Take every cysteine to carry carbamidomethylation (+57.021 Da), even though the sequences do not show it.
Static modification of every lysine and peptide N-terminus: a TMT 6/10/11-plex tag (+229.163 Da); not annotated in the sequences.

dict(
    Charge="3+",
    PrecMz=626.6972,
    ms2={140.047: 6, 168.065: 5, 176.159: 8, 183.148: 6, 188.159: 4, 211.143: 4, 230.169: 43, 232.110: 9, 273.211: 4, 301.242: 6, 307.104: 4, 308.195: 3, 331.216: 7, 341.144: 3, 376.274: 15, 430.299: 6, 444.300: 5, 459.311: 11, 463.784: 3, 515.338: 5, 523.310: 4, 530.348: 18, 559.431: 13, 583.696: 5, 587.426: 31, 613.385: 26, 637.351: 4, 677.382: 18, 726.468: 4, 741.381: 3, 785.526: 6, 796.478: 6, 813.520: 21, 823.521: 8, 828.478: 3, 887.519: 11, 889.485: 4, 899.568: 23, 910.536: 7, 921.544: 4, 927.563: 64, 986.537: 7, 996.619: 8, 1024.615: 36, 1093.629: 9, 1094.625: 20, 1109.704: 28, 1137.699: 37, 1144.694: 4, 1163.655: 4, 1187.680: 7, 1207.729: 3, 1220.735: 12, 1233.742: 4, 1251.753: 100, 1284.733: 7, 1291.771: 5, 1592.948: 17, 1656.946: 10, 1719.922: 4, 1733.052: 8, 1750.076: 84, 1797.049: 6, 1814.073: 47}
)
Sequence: KPENPLM[Oxidation]AM[Oxidation]K
Confidence: very high
Theoretical neutral mass: 1877.0723 Da
Error: -1.4 ppm
Matched intensity: 47%
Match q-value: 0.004
Protein match: Uncharacterized protein (NEMVEDRAFT_v1g233305, A7SK16)
Protein positions: 363-372
Taxon: Nematostella vectensis
Observed mass: 1877.070 Da
Residues the ladder does not order: P2-E3
What each peak is: {"b4": 927.563, "whole tag": 230.169, "b6": 1137.699, "b5": 1024.615, "b1": 587.426, "a6": 1109.704, "a4": 899.568, "b3": 813.520, "y3-CH4SO": 530.348, "y4-CH4SO": 677.382, "y1": 376.274, "a1": 559.431, "b7-CH4SO": 1220.735, "y2-CH4SO": 459.311, "y6-CH4SO": 887.519, "a5": 996.619, "b7": 1284.733, "b4-NH3": 910.536, "a3": 785.526, "b8-CH4SO": 1291.771, "y2": 523.310, "y4": 741.381, "int PEN": 341.144}

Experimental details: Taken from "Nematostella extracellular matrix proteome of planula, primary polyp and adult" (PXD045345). The sample comes from Nematostella vectensis. Sample conditions: material: decellularized mesoglea (extracellular matrix). Proteolytic enzyme: trypsin. Spectra were acquired on Q Exactive.